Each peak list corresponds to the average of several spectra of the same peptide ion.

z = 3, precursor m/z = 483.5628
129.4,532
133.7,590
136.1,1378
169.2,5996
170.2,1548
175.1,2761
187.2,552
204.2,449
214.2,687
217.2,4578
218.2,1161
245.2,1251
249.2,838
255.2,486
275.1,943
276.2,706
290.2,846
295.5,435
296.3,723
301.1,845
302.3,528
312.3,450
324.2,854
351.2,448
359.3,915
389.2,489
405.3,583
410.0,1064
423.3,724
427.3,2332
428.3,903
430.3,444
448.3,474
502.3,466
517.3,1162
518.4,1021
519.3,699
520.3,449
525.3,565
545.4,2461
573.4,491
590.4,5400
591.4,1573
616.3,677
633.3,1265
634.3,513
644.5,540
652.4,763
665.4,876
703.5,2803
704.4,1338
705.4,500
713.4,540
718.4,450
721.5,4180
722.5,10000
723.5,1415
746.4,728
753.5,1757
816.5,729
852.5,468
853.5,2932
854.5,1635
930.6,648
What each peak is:
ion	m/z
imm. Y	136.1
y1	175.1
y3^2	214.2
a2	217.2
b2	245.2
y2	290.2
b3	359.3
y3	427.3
y3 isotope	428.3
b7^2	430.3
y4-NH3	573.4
y4	590.4
y4 isotope	591.4
b5-NH3	616.3
b5	633.3
b5 isotope	634.3
y5	703.5
y5 isotope	704.4
b6	746.4
y6	816.5
y7	930.6
Match: PFNC(cam)NLLYHDR
Probability: 99%
Alternative assignments: none
Elemental formula: C64H93N19O18S
Monoisotopic mass: 1447.6667 Da
Order not shown by the fragments: P1-F2

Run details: Sampled organism(s): Zea mays. The experiment used HCD for fragmentation. Fragment m/z values are accurate only to about 0.5.